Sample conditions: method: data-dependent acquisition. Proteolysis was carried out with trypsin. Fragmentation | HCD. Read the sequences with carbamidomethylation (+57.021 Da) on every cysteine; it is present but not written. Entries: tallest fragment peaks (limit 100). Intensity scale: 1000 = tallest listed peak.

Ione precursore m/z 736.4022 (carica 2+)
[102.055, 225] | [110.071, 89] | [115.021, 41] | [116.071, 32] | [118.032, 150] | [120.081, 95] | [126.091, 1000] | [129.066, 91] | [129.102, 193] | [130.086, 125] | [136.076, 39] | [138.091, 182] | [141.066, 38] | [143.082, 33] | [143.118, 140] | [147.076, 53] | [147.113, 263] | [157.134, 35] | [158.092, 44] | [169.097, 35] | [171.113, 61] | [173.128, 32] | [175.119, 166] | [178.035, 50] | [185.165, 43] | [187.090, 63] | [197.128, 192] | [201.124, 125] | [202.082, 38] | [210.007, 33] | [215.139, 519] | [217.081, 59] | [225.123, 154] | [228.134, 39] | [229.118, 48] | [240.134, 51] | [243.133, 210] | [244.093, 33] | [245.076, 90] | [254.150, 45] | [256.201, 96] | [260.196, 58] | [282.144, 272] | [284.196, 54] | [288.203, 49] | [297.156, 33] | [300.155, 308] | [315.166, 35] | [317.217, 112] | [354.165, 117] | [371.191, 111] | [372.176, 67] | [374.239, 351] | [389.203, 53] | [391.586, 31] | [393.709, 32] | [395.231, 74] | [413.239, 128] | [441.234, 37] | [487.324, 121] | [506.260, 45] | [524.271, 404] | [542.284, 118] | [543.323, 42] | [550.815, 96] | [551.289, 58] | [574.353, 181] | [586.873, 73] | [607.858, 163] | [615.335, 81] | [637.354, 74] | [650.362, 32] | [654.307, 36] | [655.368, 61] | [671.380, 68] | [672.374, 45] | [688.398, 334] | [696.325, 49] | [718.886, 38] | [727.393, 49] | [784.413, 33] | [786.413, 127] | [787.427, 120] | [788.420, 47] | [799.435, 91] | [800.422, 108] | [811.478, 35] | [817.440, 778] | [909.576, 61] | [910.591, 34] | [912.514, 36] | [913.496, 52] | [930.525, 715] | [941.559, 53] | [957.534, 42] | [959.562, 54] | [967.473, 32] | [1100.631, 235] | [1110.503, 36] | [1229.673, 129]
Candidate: ELEK[+42.0106]LENSLGGIK [probable, 90%]
Molecular formula: C64H110N16O23
Explained intensity: 72%
Cleavages seen: 11 of 12
Residues whose order the peaks leave open: E1-L2
Identified fragments: a(1) (102.055) | imm K(ac)-NH3 (126.091) | y(1)-H2O (129.102) | y(1)-NH3 (130.086) | imm K(ac) (143.118) | y(1) (147.113) | int LG (171.113) | int SL-CO (173.128) | int SL (201.124) | int NS (202.082) | a(2) (215.139) | b(2)-H2O (225.123) | int LGG (228.134) | b(2) (243.133) | int EN (244.093) | int K[+42.0106]L-CO (256.201) | y(2) (260.196) | int EK[+42.0106]-H2O (282.144) | int K[+42.0106]L (284.196) | int NSL-H2O (297.156) | int EK[+42.0106] (300.155) | int NSL (315.166) | y(3) (317.217) | b(3)-H2O (354.165) | b(3) (372.176) | y(4) (374.239) | int LEK[+42.0106]-H2O (395.231) | int LEK[+42.0106] (413.239) | y(5) (487.324) | b(4)-H2O (524.271) | b(4) (542.284) | y(10)^2 (550.815) | y(6) (574.353) | y(11)^2 (615.335) | b(5)-H2O (637.354) | b(5) (655.368) | y(7)-NH3 (671.380) | y(7) (688.398) | precursor-H2O^2 (727.393) | b(6) (784.413) | y(8)-H2O (799.435) | y(8)-NH3 (800.422) | y(8) (817.440) | y(9)-H2O (912.514) | y(9)-NH3 (913.496) | y(9) (930.525) | b(8)-H2O (967.473) | y(10) (1100.631) | y(11) (1229.673)